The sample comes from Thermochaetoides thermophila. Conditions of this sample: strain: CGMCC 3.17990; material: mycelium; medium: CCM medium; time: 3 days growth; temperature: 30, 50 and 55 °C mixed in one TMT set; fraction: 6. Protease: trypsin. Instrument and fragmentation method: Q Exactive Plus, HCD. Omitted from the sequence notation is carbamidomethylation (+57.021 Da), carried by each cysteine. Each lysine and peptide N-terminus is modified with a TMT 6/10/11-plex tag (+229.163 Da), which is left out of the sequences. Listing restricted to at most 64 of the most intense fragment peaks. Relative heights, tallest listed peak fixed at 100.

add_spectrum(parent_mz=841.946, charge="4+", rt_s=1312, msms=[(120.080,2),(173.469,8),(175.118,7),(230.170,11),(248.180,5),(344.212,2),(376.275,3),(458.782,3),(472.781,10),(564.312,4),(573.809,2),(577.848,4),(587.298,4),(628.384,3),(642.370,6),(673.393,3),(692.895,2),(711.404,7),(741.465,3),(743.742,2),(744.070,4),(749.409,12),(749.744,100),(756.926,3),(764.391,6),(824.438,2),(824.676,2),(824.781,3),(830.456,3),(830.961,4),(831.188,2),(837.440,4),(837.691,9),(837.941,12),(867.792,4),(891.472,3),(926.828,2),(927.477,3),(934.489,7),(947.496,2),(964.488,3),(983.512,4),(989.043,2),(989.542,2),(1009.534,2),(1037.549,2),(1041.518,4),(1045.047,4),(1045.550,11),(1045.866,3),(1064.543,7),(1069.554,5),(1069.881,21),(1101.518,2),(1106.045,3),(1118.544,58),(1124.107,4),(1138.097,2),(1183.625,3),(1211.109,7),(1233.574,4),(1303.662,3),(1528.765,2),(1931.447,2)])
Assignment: NNEKPIETQFKDDPQEAEFLER, probability 99%
Modified residues: only the fixed ones
Chemical formula: C140[13C]12H237N34[15N]3O48
Matched intensity: 70%
Backbone bonds with an ion: 16 of 21
Protein match: Plasma membrane channel protein (CTHT_0032840, G0S5G1)
Organism: Chaetomium thermophilum
Neutral mass: 3363.755 Da
Order not fixed by the main ion series: N2-E3, P5-I6, K11-D12, P14-Q15, L20-E21
Annotation:
120.080  imm(F)
175.118  y1
230.170  cleaved tag
344.212  b1
472.781  b4++
564.312  y4
577.848  b6++
587.298  b3
642.370  b7++
692.895  b8++
711.404  b12+++
749.744  b13+++
756.926  b9++
764.391  y6
824.781  b15+++
830.456  b10++
830.961  b10++ M+1
837.440  p-H2O++++
837.691  p-NH3++++
837.941  p-NH3++++ M+1
867.792  b16+++
891.472  b17+++
926.828  y19+++
934.489  b18+++
983.512  b19+++
1041.518  y15++
1101.518  y9-NH3
1106.045  y16++
1118.544  y9
1124.107  b13++
1211.109  y18++
1233.574  y10